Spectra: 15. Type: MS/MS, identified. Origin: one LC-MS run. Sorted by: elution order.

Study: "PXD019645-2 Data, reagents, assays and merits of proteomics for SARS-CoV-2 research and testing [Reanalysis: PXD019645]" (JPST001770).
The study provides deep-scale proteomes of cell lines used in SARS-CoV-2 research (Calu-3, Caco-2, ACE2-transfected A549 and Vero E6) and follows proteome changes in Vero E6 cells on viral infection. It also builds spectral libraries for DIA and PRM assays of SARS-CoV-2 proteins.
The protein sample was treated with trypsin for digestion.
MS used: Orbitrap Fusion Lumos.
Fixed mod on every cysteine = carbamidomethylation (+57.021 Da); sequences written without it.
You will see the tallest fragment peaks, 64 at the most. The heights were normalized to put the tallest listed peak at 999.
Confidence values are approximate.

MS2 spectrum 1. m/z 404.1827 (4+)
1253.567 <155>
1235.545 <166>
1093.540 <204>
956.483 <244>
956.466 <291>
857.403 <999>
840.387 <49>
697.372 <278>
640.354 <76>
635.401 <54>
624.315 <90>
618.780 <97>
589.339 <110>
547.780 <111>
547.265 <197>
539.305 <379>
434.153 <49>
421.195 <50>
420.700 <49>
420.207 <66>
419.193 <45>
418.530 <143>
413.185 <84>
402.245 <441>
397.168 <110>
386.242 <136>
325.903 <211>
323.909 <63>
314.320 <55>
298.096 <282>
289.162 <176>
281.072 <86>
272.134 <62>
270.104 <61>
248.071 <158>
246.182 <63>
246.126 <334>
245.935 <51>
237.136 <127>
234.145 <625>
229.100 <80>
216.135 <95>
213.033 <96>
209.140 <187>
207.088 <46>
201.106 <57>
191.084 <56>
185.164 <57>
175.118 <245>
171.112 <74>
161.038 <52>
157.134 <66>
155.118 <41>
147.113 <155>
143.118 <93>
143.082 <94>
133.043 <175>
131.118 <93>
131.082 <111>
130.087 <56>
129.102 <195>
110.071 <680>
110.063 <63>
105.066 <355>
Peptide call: SCICHVCGTHLNR [very strong, 99%]
Assigned peaks: 110.071: immonium H, 133.043: immonium C(cam), 175.118: y1, 209.140: internal HV-CO, 237.136: internal HV, 248.071: b2, 270.104: internal CH-CO, 272.134: y2-NH3, 289.162: y2, 298.096: internal CH, 397.168: internal CHV, 402.245: y3, 418.530: y10+++, 420.207: y7-H2O++, 420.700: y7-NH3++, 434.153: internal CIC, 539.305: y4, 547.265: y9++, 618.780: y10-NH3++, 640.354: y5, 697.372: y6, 840.387: y7-NH3, 857.403: y7, 956.466: y8, 1093.540: y9, 1235.545: y10-H2O, 1253.567: y10

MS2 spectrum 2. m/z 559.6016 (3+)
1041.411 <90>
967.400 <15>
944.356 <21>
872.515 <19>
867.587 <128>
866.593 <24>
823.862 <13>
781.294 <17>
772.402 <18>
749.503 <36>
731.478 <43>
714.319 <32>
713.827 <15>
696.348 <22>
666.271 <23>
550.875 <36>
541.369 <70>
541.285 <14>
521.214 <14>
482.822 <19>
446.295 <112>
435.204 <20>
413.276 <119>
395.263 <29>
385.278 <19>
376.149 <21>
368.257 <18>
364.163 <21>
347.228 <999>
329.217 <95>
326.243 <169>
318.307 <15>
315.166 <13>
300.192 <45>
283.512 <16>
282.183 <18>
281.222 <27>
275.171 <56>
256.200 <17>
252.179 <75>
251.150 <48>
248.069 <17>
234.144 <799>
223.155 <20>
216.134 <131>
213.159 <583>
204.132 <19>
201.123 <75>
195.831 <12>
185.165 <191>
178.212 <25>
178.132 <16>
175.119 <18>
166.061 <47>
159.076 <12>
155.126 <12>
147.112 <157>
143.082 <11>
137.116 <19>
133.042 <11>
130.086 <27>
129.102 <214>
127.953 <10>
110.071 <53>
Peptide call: IHTGVKPYDCAACGK [strong, 90%]
Assigned peaks: 110.071: immonium H, 129.102: y1-H2O, 130.086: y1-NH3, 133.042: immonium C(cam), 147.112: y1, 204.132: y2, 223.155: a2, 251.150: b2, 364.163: y3, 435.204: y4, 521.214: y9++, 666.271: y6, 713.827: y13++, 781.294: y7, 944.356: y8, 1041.411: y9

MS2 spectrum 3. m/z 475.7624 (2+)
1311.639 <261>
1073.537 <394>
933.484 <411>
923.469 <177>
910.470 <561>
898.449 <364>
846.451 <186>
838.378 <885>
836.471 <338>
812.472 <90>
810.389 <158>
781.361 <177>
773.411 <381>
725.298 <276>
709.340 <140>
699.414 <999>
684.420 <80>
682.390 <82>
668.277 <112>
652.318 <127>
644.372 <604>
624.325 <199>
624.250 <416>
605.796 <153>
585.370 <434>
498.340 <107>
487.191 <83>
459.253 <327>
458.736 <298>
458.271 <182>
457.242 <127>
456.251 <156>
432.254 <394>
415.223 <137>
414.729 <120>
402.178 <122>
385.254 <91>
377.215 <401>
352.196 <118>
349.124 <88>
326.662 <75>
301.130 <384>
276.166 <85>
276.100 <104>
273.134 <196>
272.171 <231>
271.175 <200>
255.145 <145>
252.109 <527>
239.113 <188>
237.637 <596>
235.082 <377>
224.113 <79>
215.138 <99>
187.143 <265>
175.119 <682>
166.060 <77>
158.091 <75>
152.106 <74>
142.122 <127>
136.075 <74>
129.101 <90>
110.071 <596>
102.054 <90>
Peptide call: NHNSLIPR [very strong, 99%]
Assigned peaks: 110.071: immonium H, 158.091: y1-NH3, 175.119: y1, 224.113: a2, 235.082: b2-NH3, 252.109: b2, 255.145: y2-NH3, 272.171: y2, 349.124: b3-NH3, 385.254: y3, 498.340: y4, 585.370: y5, 682.390: y6-NH3, 699.414: y6, 836.471: y7

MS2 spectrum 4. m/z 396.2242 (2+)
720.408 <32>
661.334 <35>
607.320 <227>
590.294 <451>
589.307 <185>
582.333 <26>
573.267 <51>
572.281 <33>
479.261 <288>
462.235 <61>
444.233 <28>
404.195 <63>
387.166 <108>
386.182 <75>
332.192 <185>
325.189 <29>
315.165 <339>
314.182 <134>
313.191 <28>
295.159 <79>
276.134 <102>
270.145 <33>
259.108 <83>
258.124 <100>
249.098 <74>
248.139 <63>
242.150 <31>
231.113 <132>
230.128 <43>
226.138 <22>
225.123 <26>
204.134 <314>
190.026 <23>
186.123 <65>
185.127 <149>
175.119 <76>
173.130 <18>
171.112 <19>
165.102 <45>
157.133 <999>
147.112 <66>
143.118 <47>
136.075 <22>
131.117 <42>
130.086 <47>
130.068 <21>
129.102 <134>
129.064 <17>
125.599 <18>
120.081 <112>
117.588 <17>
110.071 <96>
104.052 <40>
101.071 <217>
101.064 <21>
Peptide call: ALQFQGK [very strong, 99%]
Assigned peaks: 101.071: immonium Q, 120.081: immonium F, 129.102: y1-H2O, 130.086: y1-NH3, 147.112: y1, 157.133: a2, 185.127: b2, 186.123: y2-H2O, 204.134: y2, 242.150: internal LQ, 248.139: internal QF-CO, 276.134: internal QF, 314.182: y3-H2O, 315.165: y3-NH3, 332.192: y3, 404.195: internal QFQ, 462.235: y4-NH3, 479.261: y4, 590.294: y5-NH3, 607.320: y5, 720.408: y6

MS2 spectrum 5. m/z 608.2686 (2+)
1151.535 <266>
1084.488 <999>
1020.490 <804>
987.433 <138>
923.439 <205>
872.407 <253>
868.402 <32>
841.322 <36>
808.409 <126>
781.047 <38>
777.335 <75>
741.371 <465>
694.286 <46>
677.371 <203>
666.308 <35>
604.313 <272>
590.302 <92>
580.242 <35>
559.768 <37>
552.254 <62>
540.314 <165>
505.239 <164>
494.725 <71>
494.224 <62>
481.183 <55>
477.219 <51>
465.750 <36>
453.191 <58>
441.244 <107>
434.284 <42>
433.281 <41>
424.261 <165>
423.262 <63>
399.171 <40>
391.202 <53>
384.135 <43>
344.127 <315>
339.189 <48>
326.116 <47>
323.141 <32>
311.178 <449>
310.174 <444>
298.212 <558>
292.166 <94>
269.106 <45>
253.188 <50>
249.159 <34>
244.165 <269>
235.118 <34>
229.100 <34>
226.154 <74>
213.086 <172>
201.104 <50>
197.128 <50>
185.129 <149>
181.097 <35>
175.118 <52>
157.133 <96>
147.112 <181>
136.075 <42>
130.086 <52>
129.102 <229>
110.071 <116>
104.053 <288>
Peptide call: MPDMHVNM(+15.99)PK [very strong, 99%]
Assigned peaks: 104.053: immonium M, 110.071: immonium H, 129.102: y1-H2O, 130.086: y1-NH3, 147.112: y1, 201.104: a2, 226.154: y2-H2O, 229.100: b2, 244.165: y2, 326.116: b3-H2O, 344.127: b3, 384.135: internal DMH, 391.202: y3, 441.244: y4-CH4SO, 481.183: internal PDMH, 494.224: y8++, 494.725: y8++ iso1, 505.239: y4, 540.314: y5-CH4SO, 604.313: y5, 677.371: y6-CH4SO, 741.371: y6, 808.409: y7-CH4SO, 872.407: y7, 923.439: y8-CH4SO, 987.433: y8, 1020.490: y9-CH4SO, 1084.488: y9

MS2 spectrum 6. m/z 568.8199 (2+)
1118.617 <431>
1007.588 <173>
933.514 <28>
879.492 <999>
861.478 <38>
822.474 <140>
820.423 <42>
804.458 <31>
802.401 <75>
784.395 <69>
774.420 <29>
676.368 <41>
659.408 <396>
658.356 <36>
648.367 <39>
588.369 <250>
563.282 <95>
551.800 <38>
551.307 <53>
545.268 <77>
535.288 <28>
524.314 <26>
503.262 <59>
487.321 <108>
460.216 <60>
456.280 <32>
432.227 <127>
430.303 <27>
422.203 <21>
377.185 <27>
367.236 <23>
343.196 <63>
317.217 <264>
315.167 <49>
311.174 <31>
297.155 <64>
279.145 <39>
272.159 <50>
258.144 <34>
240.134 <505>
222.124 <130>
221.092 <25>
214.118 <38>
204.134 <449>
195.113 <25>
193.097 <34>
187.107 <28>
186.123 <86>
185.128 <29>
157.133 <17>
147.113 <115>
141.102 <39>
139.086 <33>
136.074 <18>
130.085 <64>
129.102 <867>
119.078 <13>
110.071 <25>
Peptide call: EKGYATGLIGK [very strong, 99%]
Assigned peaks: 129.102: y1-H2O, 130.085: y1-NH3, 136.074: immonium Y, 147.113: y1, 186.123: y2-H2O, 187.107: y2-NH3, 193.097: internal GY-CO, 204.134: y2, 221.092: internal GY, 240.134: b2-H2O, 258.144: b2, 272.159: internal TGL, 297.155: b3-H2O, 315.167: b3, 317.217: y3, 343.196: internal ATGL, 430.303: y4, 460.216: b4-H2O, 487.321: y5, 588.369: y6, 659.408: y7, 802.401: b8-H2O, 804.458: y8-H2O, 820.423: b8, 822.474: y8, 861.478: y9-H2O, 879.492: y9, 933.514: b9, 1007.588: y10

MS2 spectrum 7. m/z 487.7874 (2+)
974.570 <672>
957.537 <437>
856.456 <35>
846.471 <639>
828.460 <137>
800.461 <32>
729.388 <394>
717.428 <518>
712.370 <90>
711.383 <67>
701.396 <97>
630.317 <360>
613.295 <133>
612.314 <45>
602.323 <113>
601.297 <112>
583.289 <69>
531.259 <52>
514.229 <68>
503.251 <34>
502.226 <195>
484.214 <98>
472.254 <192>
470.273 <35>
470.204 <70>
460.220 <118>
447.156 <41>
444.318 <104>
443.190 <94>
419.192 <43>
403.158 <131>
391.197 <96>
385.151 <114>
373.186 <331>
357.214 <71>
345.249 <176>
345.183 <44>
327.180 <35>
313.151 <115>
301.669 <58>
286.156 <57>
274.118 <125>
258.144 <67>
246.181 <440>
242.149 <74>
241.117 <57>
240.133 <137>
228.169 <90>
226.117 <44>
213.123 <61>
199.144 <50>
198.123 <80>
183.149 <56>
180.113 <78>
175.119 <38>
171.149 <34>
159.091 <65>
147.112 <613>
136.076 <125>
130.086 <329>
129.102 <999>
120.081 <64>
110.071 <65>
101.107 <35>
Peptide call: KESWVVVK [very strong, 99%]
Assigned peaks: 101.107: a1, 129.102: y1-H2O, 130.086: y1-NH3, 147.112: y1, 159.091: immonium W, 171.149: internal VV-CO, 199.144: internal VV, 228.169: y2-H2O, 240.133: b2-H2O, 241.117: b2-NH3, 246.181: y2, 258.144: b2, 274.118: internal SW, 286.156: internal WV, 345.249: y3, 373.186: internal SWV, 385.151: internal ESW-H2O, 403.158: internal ESW, 444.318: y4, 472.254: internal SWVV, 502.226: internal ESWV, 514.229: b4-NH3, 531.259: b4, 612.314: b5-H2O, 613.295: b5-NH3, 630.317: b5, 701.396: a6, 711.383: b6-H2O, 712.370: b6-NH3, 717.428: y6, 729.388: b6, 800.461: a7, 828.460: b7, 846.471: y7, 974.570: precursor

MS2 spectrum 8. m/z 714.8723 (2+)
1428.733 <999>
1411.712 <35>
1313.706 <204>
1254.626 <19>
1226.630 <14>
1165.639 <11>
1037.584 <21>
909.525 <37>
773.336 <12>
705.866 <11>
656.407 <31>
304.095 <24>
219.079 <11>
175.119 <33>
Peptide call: DMGAQGGRPSLIAR [strong, 90%]
Assigned peaks: 175.119: y1, 219.079: a2, 304.095: b3, 656.407: y6, 705.866: precursor-H2O++, 773.336: b8, 909.525: y9-NH3, 1037.584: y10-NH3, 1165.639: y12-NH3, 1226.630: a13, 1254.626: b13, 1313.706: y13, 1428.733: precursor

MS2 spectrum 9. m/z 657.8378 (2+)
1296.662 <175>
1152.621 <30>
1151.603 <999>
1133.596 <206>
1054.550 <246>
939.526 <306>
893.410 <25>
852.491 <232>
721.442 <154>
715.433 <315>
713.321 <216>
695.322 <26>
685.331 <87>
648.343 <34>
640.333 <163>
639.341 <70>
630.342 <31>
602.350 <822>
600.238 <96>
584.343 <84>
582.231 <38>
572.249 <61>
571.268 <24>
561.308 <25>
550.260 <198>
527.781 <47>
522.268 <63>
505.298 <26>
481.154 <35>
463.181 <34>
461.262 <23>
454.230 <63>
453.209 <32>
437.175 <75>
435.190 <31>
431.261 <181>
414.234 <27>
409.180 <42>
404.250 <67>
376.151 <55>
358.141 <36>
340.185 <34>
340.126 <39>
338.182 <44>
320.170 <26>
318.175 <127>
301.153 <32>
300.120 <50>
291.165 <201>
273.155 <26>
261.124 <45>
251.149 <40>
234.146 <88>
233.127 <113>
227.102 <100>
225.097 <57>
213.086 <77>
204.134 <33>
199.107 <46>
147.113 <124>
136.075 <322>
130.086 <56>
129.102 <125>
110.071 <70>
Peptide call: YPDSHLPTLGSK [very strong, 99%]
Assigned peaks: 110.071: immonium H, 129.102: y1-H2O, 130.086: y1-NH3, 136.075: immonium Y, 147.113: y1, 199.107: internal PT, 213.086: internal PD, 225.097: internal SH, 233.127: a2, 234.146: y2, 251.149: internal HL, 261.124: b2, 273.155: y3-H2O, 291.165: y3, 300.120: internal PDS, 320.170: internal SHL-H2O, 338.182: internal SHL, 340.126: internal DSH, 358.141: b3-H2O, 376.151: b3, 404.250: y4, 437.175: internal PDSH, 453.209: internal DSHL, 461.262: y9-H2O++, 463.181: b4, 505.298: y5, 527.781: y10++, 550.260: internal PDSHL, 572.249: a5, 582.231: b5-H2O, 584.343: y6-H2O, 600.238: b5, 602.350: y6, 685.331: a6, 695.322: b6-H2O, 713.321: b6, 715.433: y7, 852.491: y8, 893.410: b8-H2O, 939.526: y9, 1054.550: y10, 1133.596: y11-H2O, 1151.603: y11

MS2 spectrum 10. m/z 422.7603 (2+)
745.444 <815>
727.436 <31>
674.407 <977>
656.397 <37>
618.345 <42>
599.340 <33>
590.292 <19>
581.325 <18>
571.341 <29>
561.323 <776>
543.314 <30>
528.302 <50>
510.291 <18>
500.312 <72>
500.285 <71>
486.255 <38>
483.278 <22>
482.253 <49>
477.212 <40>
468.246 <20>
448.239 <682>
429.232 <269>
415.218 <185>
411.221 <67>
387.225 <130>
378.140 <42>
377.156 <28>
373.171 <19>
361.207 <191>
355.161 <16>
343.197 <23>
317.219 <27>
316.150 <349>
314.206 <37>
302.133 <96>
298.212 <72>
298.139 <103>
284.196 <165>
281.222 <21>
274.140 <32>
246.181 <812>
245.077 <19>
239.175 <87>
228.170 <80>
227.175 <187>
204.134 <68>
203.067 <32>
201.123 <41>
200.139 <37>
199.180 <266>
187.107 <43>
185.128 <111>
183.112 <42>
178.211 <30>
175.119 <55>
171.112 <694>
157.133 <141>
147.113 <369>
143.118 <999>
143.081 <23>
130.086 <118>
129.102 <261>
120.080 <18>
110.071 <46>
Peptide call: VALLSDVK [very strong, 99%]
Assigned peaks: 129.102: y1-H2O, 130.086: y1-NH3, 143.118: a2, 147.113: y1, 157.133: internal AL-CO, 171.112: b2, 183.112: internal LS-H2O, 185.128: internal AL, 199.180: internal LL-CO, 201.123: internal LS, 203.067: internal SD, 227.175: internal LL, 228.170: y2-H2O, 246.181: y2, 284.196: b3, 298.139: internal LSD-H2O, 298.212: internal ALL, 302.133: internal SDV, 314.206: internal LLS, 316.150: internal LSD, 343.197: y3-H2O, 361.207: y3, 415.218: internal LSDV, 429.232: internal LLSD, 448.239: y4, 543.314: y5-H2O, 561.323: y5, 571.341: a6, 581.325: b6-H2O, 599.340: b6, 656.397: y6-H2O, 674.407: y6, 727.436: y7-H2O, 745.444: y7

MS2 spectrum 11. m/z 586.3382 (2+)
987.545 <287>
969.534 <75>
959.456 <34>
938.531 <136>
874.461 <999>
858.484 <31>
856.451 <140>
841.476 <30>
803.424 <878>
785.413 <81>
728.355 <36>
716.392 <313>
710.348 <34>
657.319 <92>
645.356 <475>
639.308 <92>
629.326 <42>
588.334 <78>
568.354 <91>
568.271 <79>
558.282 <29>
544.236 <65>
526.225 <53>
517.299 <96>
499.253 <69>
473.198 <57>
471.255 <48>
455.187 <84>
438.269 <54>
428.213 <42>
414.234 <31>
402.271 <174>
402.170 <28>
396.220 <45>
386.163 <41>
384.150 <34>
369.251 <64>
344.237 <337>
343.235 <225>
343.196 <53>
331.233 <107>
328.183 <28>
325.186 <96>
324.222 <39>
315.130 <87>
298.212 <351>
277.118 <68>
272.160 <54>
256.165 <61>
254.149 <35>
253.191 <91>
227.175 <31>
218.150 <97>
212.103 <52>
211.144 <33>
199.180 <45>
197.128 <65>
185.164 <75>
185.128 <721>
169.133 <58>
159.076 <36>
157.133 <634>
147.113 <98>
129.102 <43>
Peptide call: ALIASAGADALAK [very strong, 99%]
Assigned peaks: 129.102: y1-H2O, 147.113: y1, 157.133: a2, 159.076: internal AS, 185.128: b2, 199.180: internal LI-CO, 218.150: y2, 227.175: internal LI, 254.149: internal IAS-H2O, 256.165: internal ALA, 272.160: internal IAS, 298.212: b3, 315.130: internal AGAD, 331.233: y3, 343.196: internal IASA, 369.251: b4, 402.271: y4, 438.269: b5-H2O, 517.299: y5, 588.334: y6, 645.356: y7, 716.392: y8, 785.413: y9-H2O, 803.424: y9, 856.451: y10-H2O, 874.461: y10, 969.534: y11-H2O, 987.545: y11

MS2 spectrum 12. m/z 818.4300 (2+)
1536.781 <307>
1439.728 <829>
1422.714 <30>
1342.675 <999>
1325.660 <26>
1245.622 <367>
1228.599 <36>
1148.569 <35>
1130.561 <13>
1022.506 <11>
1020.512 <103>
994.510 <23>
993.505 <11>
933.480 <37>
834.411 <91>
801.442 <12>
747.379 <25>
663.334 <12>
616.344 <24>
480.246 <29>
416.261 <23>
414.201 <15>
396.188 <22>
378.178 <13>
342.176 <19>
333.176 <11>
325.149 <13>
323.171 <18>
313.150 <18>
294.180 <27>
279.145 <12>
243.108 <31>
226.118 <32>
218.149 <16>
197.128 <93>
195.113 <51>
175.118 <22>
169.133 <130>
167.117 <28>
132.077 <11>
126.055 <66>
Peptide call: VPPPPQSVSMAEQLR [very strong, 99%]
Assigned peaks: 167.117: internal PP-CO, 169.133: a2, 175.118: y1, 195.113: internal PP, 197.128: b2, 226.118: internal PQ, 294.180: b3, 313.150: internal PQS, 323.171: internal PPQ, 416.261: y3, 616.344: b6, 663.334: y12-NH3++, 747.379: y6, 834.411: y7, 933.480: y8, 1020.512: b10, 1130.561: y10-H2O, 1148.569: y10, 1228.599: y11-NH3, 1245.622: y11, 1325.660: y12-NH3, 1342.675: y12, 1439.728: y13, 1536.781: y14

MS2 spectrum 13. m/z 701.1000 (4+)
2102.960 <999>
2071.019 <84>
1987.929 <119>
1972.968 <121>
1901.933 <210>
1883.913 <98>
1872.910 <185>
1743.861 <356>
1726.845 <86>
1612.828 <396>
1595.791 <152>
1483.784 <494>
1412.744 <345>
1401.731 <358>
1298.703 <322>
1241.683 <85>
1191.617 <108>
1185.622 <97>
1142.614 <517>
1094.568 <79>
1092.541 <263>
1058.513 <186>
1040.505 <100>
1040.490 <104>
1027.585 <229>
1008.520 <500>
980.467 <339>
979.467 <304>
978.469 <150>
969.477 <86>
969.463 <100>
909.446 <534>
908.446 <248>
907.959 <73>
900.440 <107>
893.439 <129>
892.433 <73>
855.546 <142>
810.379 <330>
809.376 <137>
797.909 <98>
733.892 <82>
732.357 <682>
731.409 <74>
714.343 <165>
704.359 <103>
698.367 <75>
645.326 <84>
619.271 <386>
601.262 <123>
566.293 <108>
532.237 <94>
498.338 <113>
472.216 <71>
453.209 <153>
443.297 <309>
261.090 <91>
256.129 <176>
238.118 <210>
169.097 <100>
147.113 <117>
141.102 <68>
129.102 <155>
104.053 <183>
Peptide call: SPASFEIPASAMEANGVDGDGLNKPAKK [very strong, 98%]
Assigned peaks: 104.053: immonium M, 129.102: y1-H2O, 141.102: internal PA-CO, 147.113: y1, 169.097: internal PA, 238.118: b3-H2O, 256.129: b3, 261.090: internal ME, 443.297: y4, 472.216: b5-H2O, 532.237: internal PASFE, 601.262: b6-H2O, 619.271: b6, 645.326: internal PASFEI, 698.367: y14-NH3++, 704.359: a7, 714.343: b7-H2O, 732.357: b7, 797.909: y16-H2O++, 855.546: y8, 900.440: b9, 907.959: y18++, 969.463: b10-H2O, 978.469: y20-NH3++, 1027.585: y10, 1040.505: b11-H2O, 1058.513: b11, 1142.614: y11, 1241.683: y12, 1298.703: y13, 1412.744: y14, 1483.784: y15, 1595.791: y16-NH3, 1612.828: y16, 1726.845: y17-NH3, 1743.861: y17, 1883.913: y19-H2O, 1901.933: y19, 1972.968: y20

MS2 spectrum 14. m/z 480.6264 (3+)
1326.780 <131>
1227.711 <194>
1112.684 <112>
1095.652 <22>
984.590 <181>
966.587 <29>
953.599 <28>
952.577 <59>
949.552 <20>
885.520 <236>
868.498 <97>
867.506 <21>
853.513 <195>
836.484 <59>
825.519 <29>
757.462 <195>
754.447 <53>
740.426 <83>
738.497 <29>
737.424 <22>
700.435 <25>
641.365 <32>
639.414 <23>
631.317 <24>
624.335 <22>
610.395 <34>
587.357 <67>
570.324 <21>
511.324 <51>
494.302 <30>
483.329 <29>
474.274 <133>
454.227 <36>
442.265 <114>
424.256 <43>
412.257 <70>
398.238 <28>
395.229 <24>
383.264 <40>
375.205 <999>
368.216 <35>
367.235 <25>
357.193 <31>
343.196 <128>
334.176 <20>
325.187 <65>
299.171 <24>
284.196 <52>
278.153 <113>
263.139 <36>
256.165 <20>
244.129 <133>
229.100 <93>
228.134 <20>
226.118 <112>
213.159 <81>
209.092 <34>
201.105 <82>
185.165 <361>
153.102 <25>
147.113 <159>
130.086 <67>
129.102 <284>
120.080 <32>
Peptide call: IVDKVQGLLVPMK [very strong, 99%]
Assigned peaks: 129.102: y1-H2O, 130.086: y1-NH3, 147.113: y1, 185.165: a2, 201.105: internal PM-CO, 213.159: b2, 228.134: internal VQ, 229.100: internal PM, 244.129: internal DK, 278.153: y2, 284.196: internal GLL, 299.171: internal QGL, 343.196: internal VDK, 357.193: y3-H2O, 375.205: y3, 383.264: internal GLLV, 398.238: internal VQGL, 412.257: internal QGLL, 442.265: internal VDKV, 474.274: y4, 587.357: y5, 700.435: y6, 740.426: b7, 757.462: y7, 825.519: a8, 836.484: b8-NH3, 853.513: b8, 868.498: y8-NH3, 885.520: y8, 966.587: b9, 984.590: y9, 1095.652: y10-NH3, 1112.684: y10, 1227.711: y11, 1326.780: y12

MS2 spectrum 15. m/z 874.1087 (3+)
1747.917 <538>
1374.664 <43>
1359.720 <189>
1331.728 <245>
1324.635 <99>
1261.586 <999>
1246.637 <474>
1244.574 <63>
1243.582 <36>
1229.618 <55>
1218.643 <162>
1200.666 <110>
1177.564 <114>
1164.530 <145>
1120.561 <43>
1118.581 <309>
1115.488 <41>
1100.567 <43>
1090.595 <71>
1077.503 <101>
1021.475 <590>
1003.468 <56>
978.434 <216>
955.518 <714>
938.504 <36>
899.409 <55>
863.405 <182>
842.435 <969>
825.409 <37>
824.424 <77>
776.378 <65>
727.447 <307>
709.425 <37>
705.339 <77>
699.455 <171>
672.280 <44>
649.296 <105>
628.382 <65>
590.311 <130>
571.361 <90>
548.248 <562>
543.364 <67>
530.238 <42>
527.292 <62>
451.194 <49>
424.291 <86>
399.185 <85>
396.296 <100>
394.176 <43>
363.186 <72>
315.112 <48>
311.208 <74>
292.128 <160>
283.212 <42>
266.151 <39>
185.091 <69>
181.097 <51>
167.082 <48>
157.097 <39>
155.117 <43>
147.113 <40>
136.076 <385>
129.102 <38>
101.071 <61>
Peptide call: QRLELSDIYQIPSVDSADNLSEK [very strong, 99%]
Assigned peaks: 101.071: a1, 129.102: y1-H2O, 136.076: immonium Y, 147.113: y1, 157.097: internal PS-CO, 167.082: internal PS-H2O, 185.091: internal PS, 292.128: internal YQ, 363.186: y3, 399.185: internal PSVD, 527.292: b4, 590.311: y5, 705.339: y6, 776.378: y7, 824.424: b7-H2O, 825.409: b7-NH3, 842.435: b7, 863.405: y8, 955.518: b8, 978.434: y9, 1077.503: y10, 1100.567: b9-H2O, 1118.581: b9, 1120.561: b20-H2O++, 1164.530: y11, 1218.643: a10, 1229.618: b10-NH3, 1243.582: y12-H2O, 1246.637: b10, 1261.586: y12, 1331.728: a11, 1359.720: b11, 1374.664: y13